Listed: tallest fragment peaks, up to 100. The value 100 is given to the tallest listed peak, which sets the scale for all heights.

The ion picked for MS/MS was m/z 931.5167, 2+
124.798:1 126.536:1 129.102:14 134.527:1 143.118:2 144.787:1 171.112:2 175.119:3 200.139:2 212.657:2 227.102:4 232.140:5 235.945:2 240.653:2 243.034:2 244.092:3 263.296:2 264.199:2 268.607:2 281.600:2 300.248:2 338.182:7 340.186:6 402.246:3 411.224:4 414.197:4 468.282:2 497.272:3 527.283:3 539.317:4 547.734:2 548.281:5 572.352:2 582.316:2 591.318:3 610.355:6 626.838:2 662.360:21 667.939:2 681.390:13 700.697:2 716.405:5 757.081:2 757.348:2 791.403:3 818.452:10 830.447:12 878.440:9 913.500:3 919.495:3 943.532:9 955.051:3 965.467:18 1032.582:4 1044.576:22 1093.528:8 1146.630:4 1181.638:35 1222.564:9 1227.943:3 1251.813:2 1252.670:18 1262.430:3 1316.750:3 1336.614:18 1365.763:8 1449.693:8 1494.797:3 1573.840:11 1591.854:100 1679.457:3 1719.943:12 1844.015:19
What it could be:
1. AAKPELAHTLNGSGLAVGR (0.99)
Modified residues: none
Formula: C80H136N26O25
Calculated monoisotopic mass: 1861.0170 Da
Cleavages seen: 14 of 18
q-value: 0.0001
Protein match: Serine--tRNA ligase (serS, P61083)
Precursor neutral mass: 1861.019 Da
Order not fixed by the main ion series: G12-S13, G14-L15, A16-V17
What each peak is: y1 +R = 175.119, y2 +G = 232.140, y4 +AV = 402.246, y6 +GL = 572.352, y8 +GS = 716.405, y9 +N = 830.447, y10 +L = 943.532, y11 +T = 1044.576, y12 +H = 1181.638, y12^2 = 591.318, y13 +A = 1252.670, y13^2 = 626.838, y14 +L = 1365.763, y15 +E = 1494.797, y16 +P = 1591.854, y17 +K = 1719.943, b5 = 497.272, b6 +L = 610.355, b7 +A = 681.390, b8 +H = 818.452, b9 +T = 919.495, b10 +L = 1032.582, b11 +N = 1146.630, y12-18^2 = 582.316, y16-18 = 1573.840, int GL-28 = 143.118, int GL = 171.112, int AK = 200.139, int PE = 227.102, int PEL = 340.186, int PELA = 411.224, int KPEL = 468.282, int PELAH = 548.281

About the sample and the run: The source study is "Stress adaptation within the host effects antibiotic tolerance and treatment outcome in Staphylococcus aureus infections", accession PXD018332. Sample: Staphylococcus aureus. Sample details: extract: insoluble protein fraction, trypsin digest. The protease here was trypsin. Recorded on Q Exactive.